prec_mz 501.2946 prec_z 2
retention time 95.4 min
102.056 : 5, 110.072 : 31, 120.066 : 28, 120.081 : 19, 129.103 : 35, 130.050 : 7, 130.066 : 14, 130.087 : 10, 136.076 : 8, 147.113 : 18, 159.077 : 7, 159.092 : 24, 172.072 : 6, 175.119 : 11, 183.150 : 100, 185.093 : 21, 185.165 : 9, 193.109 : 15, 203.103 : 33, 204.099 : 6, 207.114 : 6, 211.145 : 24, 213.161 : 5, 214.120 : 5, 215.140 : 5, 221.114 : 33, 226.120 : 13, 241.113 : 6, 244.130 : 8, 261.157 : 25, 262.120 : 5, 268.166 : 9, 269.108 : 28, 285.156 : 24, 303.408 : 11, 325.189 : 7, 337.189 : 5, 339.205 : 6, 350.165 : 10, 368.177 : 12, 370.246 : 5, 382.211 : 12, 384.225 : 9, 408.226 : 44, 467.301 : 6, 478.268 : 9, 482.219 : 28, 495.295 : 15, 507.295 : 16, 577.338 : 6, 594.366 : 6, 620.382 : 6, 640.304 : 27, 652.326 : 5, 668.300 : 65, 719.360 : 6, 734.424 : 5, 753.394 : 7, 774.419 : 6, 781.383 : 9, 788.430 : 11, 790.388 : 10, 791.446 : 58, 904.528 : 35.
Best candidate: PLGNLVFNK
Confidence: firm
Other contenders: -
Modifications: none; Formula: C47H76N12O12; Calculated monoisotopic mass: 1000.5706 Da; Share of listed intensity explained: 50%; Cleavages seen: 8 of 8; Measured neutral mass: 1000.575 Da; Cleavage: one end was not made by the enzyme
Peak labels: y1 147.113 | y2 261.157 | y3 408.226 | y4 507.295 | y5 620.382 | y6 734.424 | y7 791.446 | y8 904.528 | b2 211.145 | b3 268.166 | b4 382.211 | b5 495.295 | b6 594.366 | y1-H2O 129.103 | y1-NH3 130.087 | y2-NH3 244.130 | y7-NH3 774.419 | b5-NH3 478.268 | b6-NH3 577.338 | a2 183.150 | a5 467.301 | internal-GN 172.072 | internal-LV-CO 185.165 | internal-LV 213.161 | internal-FN 262.120 | internal-LGN 285.156 | internal-GNLV 384.225 | imm. F 120.081

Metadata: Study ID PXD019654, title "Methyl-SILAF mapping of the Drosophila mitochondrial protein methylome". Origin (species): Drosophila melanogaster. The study maps mitochondrial protein methylation in Drosophila larvae using stable isotope labelling of amino acids in flies (methyl-SILAF) on holidic food. These runs appear to test whether folate species contribute methyl groups to proteins: larvae were fed heavy-labelled serine and total lysates were compared with a background run. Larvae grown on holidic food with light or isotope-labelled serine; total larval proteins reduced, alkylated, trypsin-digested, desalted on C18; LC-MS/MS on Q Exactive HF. The proteins underwent trypsin digestion. Fragmentation was carried out by HCD.